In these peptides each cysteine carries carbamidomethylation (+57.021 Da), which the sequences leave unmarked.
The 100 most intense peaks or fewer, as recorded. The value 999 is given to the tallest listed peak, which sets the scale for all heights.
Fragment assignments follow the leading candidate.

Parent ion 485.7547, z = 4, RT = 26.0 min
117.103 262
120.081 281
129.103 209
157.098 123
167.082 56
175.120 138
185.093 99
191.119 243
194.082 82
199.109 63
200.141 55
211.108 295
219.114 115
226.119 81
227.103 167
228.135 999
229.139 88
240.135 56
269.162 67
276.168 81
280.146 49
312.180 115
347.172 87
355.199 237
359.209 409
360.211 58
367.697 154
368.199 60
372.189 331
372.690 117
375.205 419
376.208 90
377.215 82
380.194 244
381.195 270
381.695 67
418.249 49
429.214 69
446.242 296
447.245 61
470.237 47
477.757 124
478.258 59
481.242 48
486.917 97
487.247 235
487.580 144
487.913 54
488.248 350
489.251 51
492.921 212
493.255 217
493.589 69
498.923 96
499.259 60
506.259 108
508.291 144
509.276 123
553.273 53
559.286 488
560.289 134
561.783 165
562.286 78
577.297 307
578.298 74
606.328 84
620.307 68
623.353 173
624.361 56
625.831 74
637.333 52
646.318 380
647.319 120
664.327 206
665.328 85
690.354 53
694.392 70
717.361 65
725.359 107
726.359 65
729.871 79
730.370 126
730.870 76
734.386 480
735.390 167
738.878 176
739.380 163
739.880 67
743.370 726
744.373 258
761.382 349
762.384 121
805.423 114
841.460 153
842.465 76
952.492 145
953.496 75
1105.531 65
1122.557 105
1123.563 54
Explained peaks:
* 120.08 = F immonium
* 157.10 = internal PS-CO
* 167.08 = internal PS-H2O
* 175.12 = y1
* 185.09 = internal PS
* 191.12 = internal FA-CO
* 199.11 = internal PE-CO
* 200.14 = a2
* 211.11 = b2-NH3
* 219.11 = internal FA
* 226.12 = internal PQ
* 227.10 = internal PE
* 228.14 = b2
* 229.14 = b2 isotope
* 276.17 = y2
* 280.15 = y5-H2O 2+
* 347.17 = internal QFA
* 355.20 = internal PEK
* 359.21 = y3-H2O
* 360.21 = y3-H2O isotope
* 372.19 = y7-H2O 2+
* 372.69 = y7-H2O 2+ isotope
* 375.21 = b3
* 376.21 = b3 isotope
* 380.19 = internal PGPQ
* 381.20 = y7 2+
* 381.70 = y7 2+ isotope
* 418.25 = a4
* 429.21 = b4-NH3
* 446.24 = b4
* 447.25 = b4 isotope
* 477.76 = b9 2+
* 478.26 = b9 2+ isotope
* 481.24 = internal PQPSA
* 488.25 = y4-H2O
* 489.25 = y4-H2O isotope
* 498.92 = y14 3+
* 499.26 = y14 3+ isotope
* 506.26 = y4
* 509.28 = internal PEKPG
* 559.29 = y5-H2O
* 560.29 = y5-H2O isotope
* 561.78 = y11-H2O 2+
* 562.29 = y11-H2O 2+ isotope
* 577.30 = y5
* 578.30 = y5 isotope
* 606.33 = internal PEKPGP
* 625.83 = y12-H2O 2+
* 646.32 = y6-H2O
* 647.32 = y6-H2O isotope
* 664.33 = y6
* 665.33 = y6 isotope
* 690.35 = y13-H2O 2+
* 738.88 = y14-H2O 2+
* 739.38 = y14-H2O 2+ isotope
* 739.88 = y14-H2O 2+ 2nd isotope
* 743.37 = y7-H2O
* 744.37 = y7-H2O isotope
* 761.38 = y7
* 762.38 = y7 isotope
* 1122.56 = y11-H2O
* 1123.56 = y11-H2O isotope
Interpretation: VQFAPEKPGPQPSAETTR
P(correct): 99%
Modified residues: none
Molecular formula: C85H134N24O28
Calculated mass: 1938.9799 Da
Matched intensity: 71%
Bond coverage: 10 of 17
Source protein: Beta-arrestin-2 (ARRB2, P32121)
Position in protein: 172-189
Taxon: Homo sapiens
Measured neutral mass: 1938.990 Da
Order taken from the database: V1-Q2, P5-G9, P10-Q11, E15-T16

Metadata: The material is from Homo sapiens. The protein sample was treated with trypsin for digestion. The spectra were recorded with HCD fragmentation.